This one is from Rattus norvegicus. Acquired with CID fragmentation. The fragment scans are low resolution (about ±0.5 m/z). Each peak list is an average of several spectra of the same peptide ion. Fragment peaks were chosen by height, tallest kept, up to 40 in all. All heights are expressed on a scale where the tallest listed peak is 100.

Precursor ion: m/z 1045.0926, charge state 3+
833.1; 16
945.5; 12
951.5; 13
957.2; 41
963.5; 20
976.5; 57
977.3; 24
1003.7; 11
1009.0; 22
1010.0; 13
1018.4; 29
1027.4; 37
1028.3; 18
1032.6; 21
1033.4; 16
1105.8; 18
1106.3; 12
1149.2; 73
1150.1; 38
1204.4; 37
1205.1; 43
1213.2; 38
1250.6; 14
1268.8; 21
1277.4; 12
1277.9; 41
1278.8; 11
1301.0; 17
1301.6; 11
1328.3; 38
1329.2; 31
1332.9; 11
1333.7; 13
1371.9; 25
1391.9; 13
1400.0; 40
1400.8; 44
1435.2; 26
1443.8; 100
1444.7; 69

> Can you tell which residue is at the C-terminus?
Lysine, symbol K.

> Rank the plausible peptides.
SC(+57.02)SGSTEQSEEGTEWLDFASC(+57.02)GEDHTVK
Assignment confidence: near certain

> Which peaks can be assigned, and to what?
y26++: 1443.8
y20++: 1149.2
y17++: 976.5
y22++: 1277.9
y25++: 1400.0
y23++: 1328.3
y21++: 1213.2
y24++: 1371.9
y9 or y18-NH3++: 1032.6
y19++: 1105.8
y14++: 833.1
y11: 1250.6
y8: 945.5